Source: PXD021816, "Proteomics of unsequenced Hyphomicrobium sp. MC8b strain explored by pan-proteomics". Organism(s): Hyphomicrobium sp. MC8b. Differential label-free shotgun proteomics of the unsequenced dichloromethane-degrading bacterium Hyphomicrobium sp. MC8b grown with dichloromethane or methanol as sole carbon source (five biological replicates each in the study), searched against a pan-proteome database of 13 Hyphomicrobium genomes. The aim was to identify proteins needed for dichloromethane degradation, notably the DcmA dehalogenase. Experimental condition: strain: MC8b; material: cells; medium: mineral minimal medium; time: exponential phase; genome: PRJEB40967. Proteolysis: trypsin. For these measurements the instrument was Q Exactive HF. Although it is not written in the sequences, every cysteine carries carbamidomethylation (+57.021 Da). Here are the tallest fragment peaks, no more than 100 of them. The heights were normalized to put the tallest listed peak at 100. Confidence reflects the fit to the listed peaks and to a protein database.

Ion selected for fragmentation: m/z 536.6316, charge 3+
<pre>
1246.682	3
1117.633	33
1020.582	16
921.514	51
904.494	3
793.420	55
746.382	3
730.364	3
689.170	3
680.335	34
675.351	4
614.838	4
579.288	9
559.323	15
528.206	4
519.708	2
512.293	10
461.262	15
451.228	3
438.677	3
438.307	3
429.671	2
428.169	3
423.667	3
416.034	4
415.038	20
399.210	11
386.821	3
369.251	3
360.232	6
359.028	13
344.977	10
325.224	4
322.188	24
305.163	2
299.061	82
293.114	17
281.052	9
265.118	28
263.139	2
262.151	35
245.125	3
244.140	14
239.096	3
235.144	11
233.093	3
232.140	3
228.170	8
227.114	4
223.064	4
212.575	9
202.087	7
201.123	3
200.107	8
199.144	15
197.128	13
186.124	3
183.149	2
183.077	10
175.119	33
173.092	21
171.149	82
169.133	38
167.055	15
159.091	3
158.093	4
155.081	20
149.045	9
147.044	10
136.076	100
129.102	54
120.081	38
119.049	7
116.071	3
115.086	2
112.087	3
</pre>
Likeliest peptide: VVYEPVKLTQEFR (99%)
Theoretical neutral mass: 1606.8719 Da | Bond coverage: 11 of 12 | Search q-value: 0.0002 | Stretches of unproven order: none
Annotation:
mz,ion
136.076,imm(Y)
171.149,a2
793.420,y6
921.514,y7
169.133,internal-PV-28
120.081,imm(F)
680.335,y5
175.119,y1
1117.633,y9
265.118,internal-YE-28
322.188,y2
293.114,internal-YE
1020.582,y8
199.144,b2
559.323,y9^2
461.262,y7^2
197.128,internal-PV
235.144,internal-VY-28
579.288,y4
228.170,internal-VK
614.838,y10-18^2
325.224,internal-PVK
158.093,y1-17
112.087,imm(R-17)
438.307,internal-PVKL
451.228,y3
1246.682,y10
904.494,y7-17
263.139,internal-VY
305.163,y2-17